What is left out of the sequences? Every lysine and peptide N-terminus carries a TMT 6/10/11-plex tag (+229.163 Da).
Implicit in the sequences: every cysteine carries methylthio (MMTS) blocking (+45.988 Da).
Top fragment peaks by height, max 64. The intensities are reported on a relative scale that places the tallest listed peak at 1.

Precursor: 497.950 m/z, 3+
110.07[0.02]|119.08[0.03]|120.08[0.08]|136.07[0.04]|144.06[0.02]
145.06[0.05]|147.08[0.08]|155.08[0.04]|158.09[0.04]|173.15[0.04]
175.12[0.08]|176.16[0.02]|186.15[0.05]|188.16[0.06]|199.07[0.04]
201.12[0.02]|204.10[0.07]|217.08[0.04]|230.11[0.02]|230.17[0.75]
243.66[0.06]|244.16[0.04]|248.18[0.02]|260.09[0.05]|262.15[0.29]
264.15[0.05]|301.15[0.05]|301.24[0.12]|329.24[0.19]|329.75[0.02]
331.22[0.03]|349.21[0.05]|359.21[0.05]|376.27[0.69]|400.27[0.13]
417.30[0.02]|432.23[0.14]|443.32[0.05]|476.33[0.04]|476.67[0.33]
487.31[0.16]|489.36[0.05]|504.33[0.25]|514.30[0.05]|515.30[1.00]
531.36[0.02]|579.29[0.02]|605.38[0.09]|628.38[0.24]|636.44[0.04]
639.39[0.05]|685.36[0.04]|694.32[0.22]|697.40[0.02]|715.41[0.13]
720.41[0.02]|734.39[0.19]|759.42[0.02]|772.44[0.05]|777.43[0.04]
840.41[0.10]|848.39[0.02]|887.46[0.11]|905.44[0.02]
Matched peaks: y1 = 376.27; y2 = 504.33; y3 = 605.38; y4 = 720.41; y5 = 777.43; b1 = 329.24; b2 = 400.27; b3 = 515.30; b4 = 628.38; b5 = 715.41; b6 = 772.44; b7 = 887.46; y2-NH3^2 = 244.16; y5-H2O = 759.42; b5-H2O = 697.40; a1 = 301.24; a3 = 487.31; internal-SG = 145.06; internal-DT-H2O = 199.07; internal-IS = 201.12; internal-DT = 217.08; internal-TQ = 230.11; internal-SGD = 260.09; tag ion = 230.17
Peptide candidates:
1. VADISGDTQK: 0.99
Modified residues: only the fixed ones
Formula: C58[13C]8H112N14[15N]2O22
Explained intensity: 61%
Backbone bonds with an ion: 9 of 9
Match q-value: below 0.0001
Neutral mass: 1490.828 Da
Residues the ladder does not order: none

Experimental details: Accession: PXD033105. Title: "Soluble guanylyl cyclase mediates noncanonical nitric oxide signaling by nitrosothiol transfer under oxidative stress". The study's record names Mus musculus and Rattus norvegicus. Protein digestion was performed with trypsin. Measured on Q Exactive HF.